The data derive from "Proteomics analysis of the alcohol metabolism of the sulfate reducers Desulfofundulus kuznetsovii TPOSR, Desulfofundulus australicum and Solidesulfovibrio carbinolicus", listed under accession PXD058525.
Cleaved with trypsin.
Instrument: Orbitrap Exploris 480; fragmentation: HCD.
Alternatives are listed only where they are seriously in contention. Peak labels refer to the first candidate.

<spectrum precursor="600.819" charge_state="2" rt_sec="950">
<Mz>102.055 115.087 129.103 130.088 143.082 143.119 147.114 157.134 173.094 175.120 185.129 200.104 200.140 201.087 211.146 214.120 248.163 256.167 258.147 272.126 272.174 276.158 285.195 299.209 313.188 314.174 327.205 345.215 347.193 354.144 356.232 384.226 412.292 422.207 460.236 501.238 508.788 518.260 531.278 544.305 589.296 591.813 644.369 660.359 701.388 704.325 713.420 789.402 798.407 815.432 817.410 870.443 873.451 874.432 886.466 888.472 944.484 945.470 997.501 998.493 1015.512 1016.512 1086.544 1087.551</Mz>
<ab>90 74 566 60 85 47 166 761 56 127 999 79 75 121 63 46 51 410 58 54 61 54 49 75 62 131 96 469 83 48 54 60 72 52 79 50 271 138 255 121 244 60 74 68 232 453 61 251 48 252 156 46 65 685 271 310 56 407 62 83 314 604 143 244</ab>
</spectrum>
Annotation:
y1 +K	147.11
y2 +E	276.16
y3 +A	347.19
y5 +GN	518.26
y6 +A	589.30
y7 +N[+0.9840]	704.33
y8 +L	817.41
y9 +G	874.43
y10 +A	945.47
y11 +A	1016.51
y12 +A	1087.55
b2 +LA	185.13
b3 +A	256.17
b4 +A	327.21
b5 +G	384.23
y1-18	129.10
y1-17	130.09
y2-18	258.15
y5-17	501.24
y11-18	998.49
a2	157.13
a4	299.21
a5	356.23
p-18^2	591.81
internal AA-28	115.09
internal AA	143.08
internal AE-28	173.09
internal AAG	200.10
internal AE	201.09
internal AAA	214.12
internal AAGL	313.19
imm. E	102.06
Best hit: LAAAGLN[+0.9840]AGNAEK
Confidence: 99%
Calculated mass: 1199.6146 Da
Bond coverage: 11 of 12
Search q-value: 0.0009
Neutral mass: 1199.623 Da